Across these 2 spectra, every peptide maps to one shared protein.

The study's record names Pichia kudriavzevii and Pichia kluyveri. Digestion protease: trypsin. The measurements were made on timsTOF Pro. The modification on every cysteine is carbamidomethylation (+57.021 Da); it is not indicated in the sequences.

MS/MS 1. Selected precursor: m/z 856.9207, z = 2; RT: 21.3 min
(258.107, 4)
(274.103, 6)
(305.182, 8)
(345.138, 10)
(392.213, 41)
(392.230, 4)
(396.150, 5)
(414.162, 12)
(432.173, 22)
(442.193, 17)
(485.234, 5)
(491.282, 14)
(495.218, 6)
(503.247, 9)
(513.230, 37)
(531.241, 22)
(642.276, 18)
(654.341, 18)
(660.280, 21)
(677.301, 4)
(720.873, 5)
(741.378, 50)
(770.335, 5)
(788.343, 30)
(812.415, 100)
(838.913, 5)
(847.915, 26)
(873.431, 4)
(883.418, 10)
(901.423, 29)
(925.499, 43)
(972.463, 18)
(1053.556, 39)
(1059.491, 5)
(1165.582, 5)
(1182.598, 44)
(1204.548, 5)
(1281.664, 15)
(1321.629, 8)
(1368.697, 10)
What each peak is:
ion	m/z
y3 +TGK	305.182
y4 +S	392.213
y5 +V	491.282
y6 +Y	654.341
y7 +S	741.378
y8 +A	812.415
y9 +I	925.499
y10 +Q	1053.556
y11 +E	1182.598
y12 +V	1281.664
y13 +S	1368.697
b3 +SGE	274.103
b4 +A	345.138
b5 +S	432.173
b6 +V	531.241
b7 +E	660.280
b8 +Q	788.343
b9 +I	901.423
b10 +A	972.463
b11 +S	1059.491
b13 +YV	1321.629
y11-NH3	1165.582
b5-H2O	414.162
b6-H2O	513.230
b7-H2O	642.276
b8-H2O	770.335
b9-H2O	883.418
b12-H2O	1204.548
a6	503.247
a9	873.431
precursor-H2O 2+	847.915
internal EQ	258.107
Proposed peptide: SGEASVEQIASYVSTGK
ID confidence: 0.99

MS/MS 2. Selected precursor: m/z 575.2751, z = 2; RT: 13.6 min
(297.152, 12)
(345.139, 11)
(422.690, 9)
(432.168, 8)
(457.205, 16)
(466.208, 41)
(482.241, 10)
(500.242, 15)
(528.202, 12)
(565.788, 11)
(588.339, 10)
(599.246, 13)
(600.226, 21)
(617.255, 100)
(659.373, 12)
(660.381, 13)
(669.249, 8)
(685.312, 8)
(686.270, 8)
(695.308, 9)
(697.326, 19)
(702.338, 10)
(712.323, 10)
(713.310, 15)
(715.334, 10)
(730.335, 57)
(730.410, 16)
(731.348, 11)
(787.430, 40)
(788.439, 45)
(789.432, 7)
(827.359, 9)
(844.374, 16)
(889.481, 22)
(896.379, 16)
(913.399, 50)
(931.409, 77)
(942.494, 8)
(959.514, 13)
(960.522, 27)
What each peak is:
ion	m/z
b3 +SEQ	345.139
b4 +S	432.168
b6 +NA	617.255
b7 +I	730.335
b8 +N	844.374
b9 +S	931.409
b5-H2O	528.202
b6-H2O	599.246
b6-NH3	600.226
b7-H2O	712.323
b7-NH3	713.310
b8-NH3	827.359
b9-H2O	913.399
a7	702.338
Proposed peptide: SEQSNAINSIS
ID confidence: 0.99

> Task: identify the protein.
Family 17 glucosidase (DAPK24_045580, A0AAV5R9C2, Pichia kluyveri).

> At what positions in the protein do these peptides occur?
SGEASVEQIASYVSTGK (212-228), SEQSNAINSIS (320-330).

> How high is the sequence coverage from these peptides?
28 out of 362 residues (8%).